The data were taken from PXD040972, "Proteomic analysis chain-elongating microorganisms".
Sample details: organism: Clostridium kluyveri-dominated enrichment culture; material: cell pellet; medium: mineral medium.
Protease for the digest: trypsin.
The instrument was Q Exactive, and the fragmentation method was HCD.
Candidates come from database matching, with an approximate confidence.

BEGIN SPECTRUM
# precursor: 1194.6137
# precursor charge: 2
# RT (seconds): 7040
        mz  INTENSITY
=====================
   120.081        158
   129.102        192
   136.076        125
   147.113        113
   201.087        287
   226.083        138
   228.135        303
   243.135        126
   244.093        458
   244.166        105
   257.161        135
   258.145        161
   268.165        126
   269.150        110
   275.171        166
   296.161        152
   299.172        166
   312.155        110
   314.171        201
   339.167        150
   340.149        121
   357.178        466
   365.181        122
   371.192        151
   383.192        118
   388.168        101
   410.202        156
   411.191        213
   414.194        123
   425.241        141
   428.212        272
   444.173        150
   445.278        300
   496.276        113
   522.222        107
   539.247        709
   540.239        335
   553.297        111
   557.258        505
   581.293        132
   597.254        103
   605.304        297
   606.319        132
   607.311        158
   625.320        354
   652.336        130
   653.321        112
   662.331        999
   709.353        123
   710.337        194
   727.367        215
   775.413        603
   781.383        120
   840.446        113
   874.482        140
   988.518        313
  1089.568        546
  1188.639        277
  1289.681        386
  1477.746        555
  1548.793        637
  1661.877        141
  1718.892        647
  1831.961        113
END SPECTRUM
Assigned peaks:
  662.331 y6
  539.247 b5-H2O
  1718.892 y17
  1548.793 y15
  775.413 y7
  1477.746 y14
  1089.568 y10
  557.258 b5
  357.178 LNE internal
  244.093 NE internal
  1289.681 y12
  540.239 b5-NH3
  988.518 y9
  228.135 LN internal
  445.278 y4
  605.304 y5
  201.087 b2
  1188.639 y11
  428.212 b4
  727.367 b7
  411.191 b4-NH3
  314.171 b3
  710.337 b7-NH3
  129.102 y1-H2O
  299.172 ALN internal
  275.171 y2
  258.145 y2-NH3
  410.202 b4-H2O
  296.161 b3-H2O
  339.167 LNE-H2O internal
  1661.877 y16
  874.482 y8
  226.083 NE-H2O internal
  257.161 y2-H2O
  652.336 b6-H2O
  243.135 EI internal
  709.353 b7-H2O
  1831.961 y18
  147.113 y1
  840.446 b8
  653.321 b6-NH3
  388.168 LGC[+57.0215]G internal
Ranked matches:
1) EALNEIGIAGMTVTNVLGC[+57.0215]GIQK (almost certain, 99%)
Mods: carbamidomethylation on C19; Formula: C101H174N28O34S2; Theoretical neutral mass: 2387.2189 Da; Share of listed intensity explained: 80%; Cleavages seen: 19 of 22; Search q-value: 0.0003; Order not shown by the fragments: E1-A2, G10-M11, G20-I21